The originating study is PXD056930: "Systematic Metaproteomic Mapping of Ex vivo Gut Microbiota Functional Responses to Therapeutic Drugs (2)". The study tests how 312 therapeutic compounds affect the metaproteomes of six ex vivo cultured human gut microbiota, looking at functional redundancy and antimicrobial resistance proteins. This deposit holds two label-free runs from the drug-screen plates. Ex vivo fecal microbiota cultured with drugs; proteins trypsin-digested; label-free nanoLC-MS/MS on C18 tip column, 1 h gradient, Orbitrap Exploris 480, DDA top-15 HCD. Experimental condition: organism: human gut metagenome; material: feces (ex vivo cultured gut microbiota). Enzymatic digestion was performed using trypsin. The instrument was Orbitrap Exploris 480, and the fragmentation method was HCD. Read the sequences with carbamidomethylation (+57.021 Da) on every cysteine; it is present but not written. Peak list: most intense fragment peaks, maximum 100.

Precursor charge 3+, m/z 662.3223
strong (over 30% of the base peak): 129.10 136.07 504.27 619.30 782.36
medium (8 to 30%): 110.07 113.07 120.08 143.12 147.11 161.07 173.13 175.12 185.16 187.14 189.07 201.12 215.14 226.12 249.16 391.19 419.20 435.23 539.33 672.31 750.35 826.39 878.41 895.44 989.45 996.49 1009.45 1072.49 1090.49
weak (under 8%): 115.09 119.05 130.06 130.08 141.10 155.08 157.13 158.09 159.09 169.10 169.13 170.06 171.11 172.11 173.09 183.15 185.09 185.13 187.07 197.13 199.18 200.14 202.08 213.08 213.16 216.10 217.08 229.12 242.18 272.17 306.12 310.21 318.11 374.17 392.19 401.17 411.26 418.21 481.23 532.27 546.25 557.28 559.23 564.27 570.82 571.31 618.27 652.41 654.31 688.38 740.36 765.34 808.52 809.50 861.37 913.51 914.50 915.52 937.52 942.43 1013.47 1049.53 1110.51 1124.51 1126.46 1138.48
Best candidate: LKEGEDPGYTLYDLSER
Reliability: firm
Precursor mass error: +1.3 ppm | Backbone bonds with an ion: 11 of 16 | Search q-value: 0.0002 | Neutral mass: 1983.945 Da | Order taken from the database: L1-K2, E3-E5, P7-G8, S15-E16
Fragment assignments:
- imm. Y, 136.07
- PG internal, 155.08
- y1-NH3, 158.09
- LS-CO internal, 173.13
- y1, 175.12
- DP-CO internal, 185.09
- EG internal, 187.07
- TL-CO internal, 187.14
- TL-H2O internal, 197.13
- LS internal, 201.12
- DP internal, 213.08
- TL internal, 215.14
- SE internal, 217.08
- DL internal, 229.12
- b2, 242.18
- y3-NH3, 374.17
- y3, 391.19
- y4, 504.27
- PGYTL internal, 532.27
- b5, 557.28
- y5, 619.30
- b6-H2O, 654.31
- b6, 672.31
- y6-NH3, 765.34
- y6, 782.36
- b8, 826.39
- y7-NH3, 878.41
- y7, 895.44
- b9, 989.45
- y8, 996.49
- b10-H2O, 1072.49
- b10, 1090.49